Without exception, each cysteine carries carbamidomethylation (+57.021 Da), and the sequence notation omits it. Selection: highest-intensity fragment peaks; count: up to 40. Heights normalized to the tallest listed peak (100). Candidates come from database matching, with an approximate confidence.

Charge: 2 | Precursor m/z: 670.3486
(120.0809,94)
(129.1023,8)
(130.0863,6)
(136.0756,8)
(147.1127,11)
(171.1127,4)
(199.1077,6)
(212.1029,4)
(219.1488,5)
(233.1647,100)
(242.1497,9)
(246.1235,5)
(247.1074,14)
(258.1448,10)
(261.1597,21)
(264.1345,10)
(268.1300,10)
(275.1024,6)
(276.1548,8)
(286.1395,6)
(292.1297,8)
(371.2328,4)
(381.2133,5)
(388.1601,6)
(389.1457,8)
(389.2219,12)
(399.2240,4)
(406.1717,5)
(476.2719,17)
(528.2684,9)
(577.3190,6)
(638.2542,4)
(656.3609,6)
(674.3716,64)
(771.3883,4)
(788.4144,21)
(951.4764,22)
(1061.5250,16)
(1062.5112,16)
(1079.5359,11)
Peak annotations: immonium F (120.0809); y1-H2O (129.1023); y1-NH3 (130.0863); immonium Y (136.0756); y1 (147.1127); internal PT-CO (171.1127); internal PT (199.1077); internal NP (212.1029); a2 (233.1647); internal IQ (242.1497); y2-H2O (258.1448); b2 (261.1597); internal QY-CO (264.1345); internal PTS-H2O (268.1300); y2 (276.1548); internal PTS (286.1395); internal QY (292.1297); y3-H2O (371.2328); b3 (389.2219); internal PTSL (399.2240); internal QYN (406.1717); y4 (476.2719); internal PTSLE (528.2684); y5 (577.3190); y6-H2O (656.3609); y6 (674.3716); y7-NH3 (771.3883); y7 (788.4144); y8 (951.4764); y9-H2O (1061.5250); y9-NH3 (1062.5112); y9 (1079.5359)
Top hit: FIQYNPTSLEK (99%)
Modified residues: none; Elemental formula: C62H94N14O19; Calculated mass: 1338.6820 Da; Error: +0.5 ppm; Matched intensity: 91%; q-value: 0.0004; Neutral mass: 1338.683 Da

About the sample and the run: Organisms in this study: Spodoptera frugiperda and Trichoplusia ni. Conditions of this sample: strain: Sf21; material: cells; extract: tryptic peptides, high pH reversed-phase prefractionated; method: MaxQuant Andromeda peak list, HCD FTMS. The protease used was trypsin. Where isotope peaks gave a fragment's charge, it was converted to its singly charged m/z.